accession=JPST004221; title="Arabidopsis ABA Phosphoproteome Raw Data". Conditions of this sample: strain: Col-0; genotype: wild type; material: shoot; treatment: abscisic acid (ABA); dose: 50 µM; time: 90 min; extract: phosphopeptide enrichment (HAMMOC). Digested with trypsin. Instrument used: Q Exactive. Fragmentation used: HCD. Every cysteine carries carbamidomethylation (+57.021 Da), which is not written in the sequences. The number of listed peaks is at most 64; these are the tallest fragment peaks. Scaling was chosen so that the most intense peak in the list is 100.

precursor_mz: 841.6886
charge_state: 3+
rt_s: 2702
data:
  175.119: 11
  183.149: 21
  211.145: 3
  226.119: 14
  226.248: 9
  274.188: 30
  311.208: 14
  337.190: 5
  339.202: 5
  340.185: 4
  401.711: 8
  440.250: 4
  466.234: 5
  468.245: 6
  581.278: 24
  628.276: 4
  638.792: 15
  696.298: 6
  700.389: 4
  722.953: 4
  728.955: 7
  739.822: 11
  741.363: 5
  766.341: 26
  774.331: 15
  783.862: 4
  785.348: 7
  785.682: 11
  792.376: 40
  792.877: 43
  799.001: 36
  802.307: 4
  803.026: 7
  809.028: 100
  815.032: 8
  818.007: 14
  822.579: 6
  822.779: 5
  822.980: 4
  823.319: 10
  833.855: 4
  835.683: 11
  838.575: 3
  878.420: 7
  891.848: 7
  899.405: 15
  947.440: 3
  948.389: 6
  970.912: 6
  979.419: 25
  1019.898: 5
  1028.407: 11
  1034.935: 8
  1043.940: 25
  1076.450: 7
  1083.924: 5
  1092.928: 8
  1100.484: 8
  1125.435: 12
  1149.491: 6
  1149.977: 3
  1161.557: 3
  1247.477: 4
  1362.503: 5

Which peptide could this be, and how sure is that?
AGPIECLHS(ph)SDDTEEERNEVR (very likely); or AGPIECLHSS(ph)DDTEEERNEVR (long shot)

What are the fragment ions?
175.119 -> y1 | 183.149 -> PI-CO internal | 211.145 -> PI internal | 226.119 -> b3 | 274.188 -> y2 | 311.208 -> a4 | 337.190 -> y5^2+ | 339.202 -> b4 | 340.185 -> PIE internal | 401.711 -> y6^2+ | 440.250 -> a5 | 466.234 -> y7^2+ | 468.245 -> b5 | 581.278 -> y9^2+ | 628.276 -> b6 | 638.792 -> y10^2+ | 739.822 -> y12^2+ | 741.363 -> b7 | 774.331 -> y13-H3PO4^2+ | 799.001 -> y19^3+ | 809.028 -> precursor-H3PO4^3+ | 818.007 -> y20^3+ | 823.319 -> y13^2+ | 835.683 -> precursor-H2O^3+ | 878.420 -> b8 | 891.848 -> y14^2+ | 899.405 -> y15-H3PO4^2+ | 947.440 -> b9-H3PO4 | 948.389 -> y15^2+ | 979.419 -> y16-H3PO4^2+ | 1019.898 -> y16-NH3^2+ | 1028.407 -> y16^2+ | 1043.940 -> y17-H3PO4^2+ | 1076.450 -> b19-H3PO4^2+ | 1083.924 -> y17-H2O^2+ | 1092.928 -> y17^2+ | 1100.484 -> y18-H3PO4^2+ | 1125.435 -> b19^2+ | 1161.557 -> y9 | 1247.477 -> b11 | 1362.503 -> b12